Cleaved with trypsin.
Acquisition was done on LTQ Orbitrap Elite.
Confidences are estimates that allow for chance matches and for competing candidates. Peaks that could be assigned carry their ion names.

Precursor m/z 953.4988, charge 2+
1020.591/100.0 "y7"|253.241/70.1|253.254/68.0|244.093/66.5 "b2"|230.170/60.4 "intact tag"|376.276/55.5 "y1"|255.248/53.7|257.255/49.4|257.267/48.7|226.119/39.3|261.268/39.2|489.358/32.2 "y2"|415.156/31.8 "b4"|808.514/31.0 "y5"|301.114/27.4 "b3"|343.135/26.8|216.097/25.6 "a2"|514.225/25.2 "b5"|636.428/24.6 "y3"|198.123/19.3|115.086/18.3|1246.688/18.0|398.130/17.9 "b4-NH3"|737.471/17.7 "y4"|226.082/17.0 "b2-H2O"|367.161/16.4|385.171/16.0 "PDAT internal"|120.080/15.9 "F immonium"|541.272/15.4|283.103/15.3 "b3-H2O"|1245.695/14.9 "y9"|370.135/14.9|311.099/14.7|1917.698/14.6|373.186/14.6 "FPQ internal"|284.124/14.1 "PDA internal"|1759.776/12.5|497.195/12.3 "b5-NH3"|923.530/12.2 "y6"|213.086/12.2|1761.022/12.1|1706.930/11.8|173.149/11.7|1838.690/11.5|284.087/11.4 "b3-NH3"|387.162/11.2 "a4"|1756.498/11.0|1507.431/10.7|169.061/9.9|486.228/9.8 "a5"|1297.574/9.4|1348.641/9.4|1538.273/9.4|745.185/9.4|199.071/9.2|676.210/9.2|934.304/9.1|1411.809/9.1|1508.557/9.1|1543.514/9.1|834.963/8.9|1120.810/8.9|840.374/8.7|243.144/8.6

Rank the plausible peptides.
NEGNVFPQPDATFLK(+229.16) (confidence 99%)

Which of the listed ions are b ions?
b2, b3, b4 and b5.